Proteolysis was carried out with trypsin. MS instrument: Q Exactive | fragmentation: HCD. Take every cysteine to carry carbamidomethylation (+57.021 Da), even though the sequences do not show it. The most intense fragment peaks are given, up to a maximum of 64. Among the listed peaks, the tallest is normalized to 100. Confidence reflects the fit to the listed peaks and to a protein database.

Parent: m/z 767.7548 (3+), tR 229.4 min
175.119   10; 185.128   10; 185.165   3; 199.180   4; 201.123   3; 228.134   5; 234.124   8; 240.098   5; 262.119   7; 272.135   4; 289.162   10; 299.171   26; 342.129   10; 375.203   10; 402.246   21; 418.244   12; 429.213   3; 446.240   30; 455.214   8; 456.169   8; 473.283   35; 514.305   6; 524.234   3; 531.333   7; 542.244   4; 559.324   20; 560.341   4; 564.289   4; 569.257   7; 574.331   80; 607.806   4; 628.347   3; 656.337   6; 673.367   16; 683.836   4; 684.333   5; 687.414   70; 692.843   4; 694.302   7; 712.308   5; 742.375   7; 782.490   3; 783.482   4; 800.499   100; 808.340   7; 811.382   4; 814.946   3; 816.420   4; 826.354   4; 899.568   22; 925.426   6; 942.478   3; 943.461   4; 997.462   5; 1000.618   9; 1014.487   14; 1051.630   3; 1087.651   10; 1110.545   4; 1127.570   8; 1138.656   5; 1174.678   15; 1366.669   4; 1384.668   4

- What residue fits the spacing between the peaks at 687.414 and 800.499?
  Measured gap 113.085 versus residue mass 113.084: a match to leucine or isoleucine (L/I).

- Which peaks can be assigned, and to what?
  m/z 175.119: y1 +R
m/z 289.162: y2 +N
m/z 402.246: y3 +L
m/z 473.283: y4 +A
m/z 574.331: y5 +T
m/z 687.414: y6 +L
m/z 800.499: y7 +L
m/z 899.568: y8 +V
m/z 1000.618: y9 +T
m/z 1087.651: y10 +S
m/z 1174.678: y11 +S
m/z 814.946: y15^2
m/z 185.128: b2 +AL
m/z 299.171: b3 +N
m/z 446.240: b4 +F
m/z 559.324: b5 +I
m/z 673.367: b6 +N
m/z 1014.487: b9 +PDE
m/z 1127.570: b10 +I
m/z 272.135: y2-NH3
m/z 782.490: y7-H2O
m/z 429.213: b4-NH3
m/z 656.337: b6-NH3
m/z 997.462: b9-NH3
m/z 1110.545: b10-NH3
m/z 1384.668: b13-H2O
m/z 418.244: a4
m/z 531.333: a5
m/z 201.123: int IS
m/z 228.134: int LN
m/z 234.124: int NF-CO
m/z 262.119: int NF
m/z 342.129: int PDE
m/z 375.203: int LNF
m/z 455.214: int PDEI
m/z 456.169: int NPDE
m/z 542.244: int PDEIS

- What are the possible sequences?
  1. ALNFINPDEISSTVLLTALNR (0.99)

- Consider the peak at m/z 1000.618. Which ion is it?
  The peak at m/z 1000.618 comes from y9, that is, the last 9 residues (TVLLTALNR), charge 1+.

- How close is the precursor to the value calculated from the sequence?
  The deviation from the calculated m/z of 767.7531 is +2.2 ppm.

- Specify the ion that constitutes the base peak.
  The ion y7 accounts for m/z 800.499: the last 7 residues (LLTALNR), charge 1+.

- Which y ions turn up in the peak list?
  y1, y2, y3, y4, y5, y6, y7, y8, y9, y10, y11 and y15.